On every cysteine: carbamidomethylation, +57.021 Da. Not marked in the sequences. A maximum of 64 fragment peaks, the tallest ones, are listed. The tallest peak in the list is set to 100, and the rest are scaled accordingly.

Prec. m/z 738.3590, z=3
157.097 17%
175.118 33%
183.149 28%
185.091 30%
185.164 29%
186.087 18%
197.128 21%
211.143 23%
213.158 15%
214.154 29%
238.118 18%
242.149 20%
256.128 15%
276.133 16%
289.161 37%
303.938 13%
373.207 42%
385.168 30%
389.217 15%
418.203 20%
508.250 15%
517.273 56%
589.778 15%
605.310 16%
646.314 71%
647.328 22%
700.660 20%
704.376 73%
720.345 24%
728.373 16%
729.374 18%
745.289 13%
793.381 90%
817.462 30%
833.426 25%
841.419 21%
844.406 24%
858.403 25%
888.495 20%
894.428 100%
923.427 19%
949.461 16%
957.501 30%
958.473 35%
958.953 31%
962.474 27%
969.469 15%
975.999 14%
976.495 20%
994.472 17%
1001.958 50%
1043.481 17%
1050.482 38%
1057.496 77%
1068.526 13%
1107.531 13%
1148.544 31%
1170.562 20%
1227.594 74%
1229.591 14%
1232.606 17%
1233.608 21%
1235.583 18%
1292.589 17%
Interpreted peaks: 157.097: internal PS-CO | 175.118: y1 | 183.149: a2 | 185.091: internal PS | 211.143: b2 | 238.118: internal PSA-H2O | 256.128: internal PSA | 289.161: y2 | 385.168: internal PSAE | 418.203: y3 | 517.273: y4 | 646.314: y5 | 700.660: y18+++ | 793.381: y6 | 858.403: y14++ | 894.428: y7 | 1001.958: y17++ | 1043.481: b10 | 1050.482: y18++ | 1057.496: y8 | 1227.594: y10
Potential peptides:
* IPSAEMNDKGLYTFEVENR	very high
Modified residues: none
Theoretical neutral mass: 2212.0470 Da
Mass error: +3.7 ppm
Share of listed intensity explained: 48%
Taxon: Mus musculus
Neutral mass: 2212.055 Da

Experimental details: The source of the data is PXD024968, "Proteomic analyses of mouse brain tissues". Material from Mus musculus was analysed. enzyme=trypsin. Instrument: Q Exactive HF, HCD.